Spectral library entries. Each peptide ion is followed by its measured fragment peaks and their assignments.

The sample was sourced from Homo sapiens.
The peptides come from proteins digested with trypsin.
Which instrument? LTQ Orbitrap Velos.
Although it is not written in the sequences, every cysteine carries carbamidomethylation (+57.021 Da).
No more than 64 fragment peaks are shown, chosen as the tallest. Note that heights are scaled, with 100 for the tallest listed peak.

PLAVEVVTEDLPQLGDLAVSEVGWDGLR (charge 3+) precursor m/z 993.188
211.144=14 = b2
226.118=72 = PQ internal
243.134=11
282.181=20 = b3
300.155=10 = AVE internal
323.728=11
339.202=10 = LPQ internal
345.224=100 = y3
346.121=13
363.137=10
381.252=10 = b4
510.293=41 = b5
511.247=58
609.363=69 = b6
703.353=35 = y6
708.431=19 = b7
802.424=38 = y7
809.470=15 = b8
1018.493=80 = y9
1053.540=37 = b10
1117.566=49 = y10
1166.629=21 = b11
1188.609=41 = y11
1473.740=15 = y14
Estimated probability: 99%